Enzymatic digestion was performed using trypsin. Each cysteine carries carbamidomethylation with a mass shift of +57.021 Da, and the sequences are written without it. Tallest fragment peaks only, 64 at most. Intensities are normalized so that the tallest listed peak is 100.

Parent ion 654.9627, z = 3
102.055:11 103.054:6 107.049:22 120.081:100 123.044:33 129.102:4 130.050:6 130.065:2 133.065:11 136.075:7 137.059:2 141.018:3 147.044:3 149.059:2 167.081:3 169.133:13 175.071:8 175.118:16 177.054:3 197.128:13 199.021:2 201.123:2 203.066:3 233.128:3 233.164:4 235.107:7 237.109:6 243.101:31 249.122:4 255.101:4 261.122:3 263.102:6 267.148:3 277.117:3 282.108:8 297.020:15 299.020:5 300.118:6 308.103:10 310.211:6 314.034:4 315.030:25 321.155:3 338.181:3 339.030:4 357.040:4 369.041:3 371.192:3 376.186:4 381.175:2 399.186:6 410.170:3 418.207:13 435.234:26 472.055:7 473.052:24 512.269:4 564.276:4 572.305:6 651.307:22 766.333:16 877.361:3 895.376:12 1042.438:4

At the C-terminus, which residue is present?
Arginine, written R.

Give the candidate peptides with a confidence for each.
  DSPVLFDFFEDSEPYR (secure)

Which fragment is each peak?
mz,ion
102.055,immonium E
120.081,immonium F
136.075,immonium Y
169.133,internal PV-CO
175.071,a2
175.118,y1
197.128,internal PV
203.066,b2
233.128,internal PY-CO
235.107,internal FD-CO
249.122,internal FE-CO
261.122,internal PY
263.102,internal FD
277.117,internal FE
282.108,b3-H2O
300.118,b3
310.211,internal PVL
321.155,y2-NH3
338.181,y2
371.192,a4
376.186,internal LFD
381.175,b4-H2O
399.186,b4
410.170,internal FDF
418.207,y3-NH3
435.234,y3
512.269,b5
564.276,y4
572.305,internal PVLFD
651.307,y5
766.333,y6
877.361,y7-H2O
895.376,y7
1042.438,y8

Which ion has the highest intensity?
The annotation at m/z 120.081 is immonium F, which stands for the immonium ion of phenylalanine.

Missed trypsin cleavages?
No.